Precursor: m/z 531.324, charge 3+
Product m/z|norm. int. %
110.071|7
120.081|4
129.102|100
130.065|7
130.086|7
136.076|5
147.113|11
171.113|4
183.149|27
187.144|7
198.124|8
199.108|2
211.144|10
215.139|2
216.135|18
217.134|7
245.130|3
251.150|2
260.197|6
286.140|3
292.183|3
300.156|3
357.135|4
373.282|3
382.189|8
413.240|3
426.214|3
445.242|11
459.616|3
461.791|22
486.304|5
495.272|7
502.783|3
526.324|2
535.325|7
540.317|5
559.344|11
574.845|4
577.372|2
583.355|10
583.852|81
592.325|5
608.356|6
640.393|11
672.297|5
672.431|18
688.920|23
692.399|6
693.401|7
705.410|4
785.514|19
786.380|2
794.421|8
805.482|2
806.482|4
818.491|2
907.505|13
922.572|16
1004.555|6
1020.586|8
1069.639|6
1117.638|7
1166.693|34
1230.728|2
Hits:
  SKPLPFHLIGELIK 0.99
Modified residues: none
Molecular formula: C77H126N18O18
Matched intensity: 79%
Bond coverage: 11 of 13
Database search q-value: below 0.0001
Protein: Omega-3 fatty acid desaturase (KIW84_076713, A0A9D4VX86)
Position in protein: 395-408
Order not shown by the fragments: S1-K2, G10-E11
Identified fragments: immonium H 110.071, immonium F 120.081, y1-H2O 129.102, y1-NH3 130.086, y1 147.113, internal IG 171.113, internal PL-CO 183.149, y3²⁺ 187.144, b2-H2O 198.124, b2-NH3 199.108, internal PL 211.144, b2 216.135, internal PF-CO 217.134, internal PF 245.130, internal HL 251.150, y2 260.197, internal IGE 300.156, y3 373.282, internal PFH 382.189, internal LIGE 413.240, y12³⁺ 459.616, y8²⁺ 461.791, internal LPFH 495.272, y9-H2O²⁺ 526.324, y9²⁺ 535.325, y5 559.344, y10-H2O²⁺ 574.845, y10²⁺ 583.852, internal PLPFH 592.325, internal PFHLI 608.356, y11²⁺ 640.393, y6 672.431, y12²⁺ 688.920, internal PLPFHL 705.410, y7 785.514, y8 922.572, y9 1069.639, y10 1166.693

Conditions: The sample originates from Lathyrus oleraceus. The sample: material: chloroplast membrane fraction; extract: sucrose gradient membrane fraction, in-gel tryptic digest. Protease used: trypsin. Measured on Orbitrap Eclipse.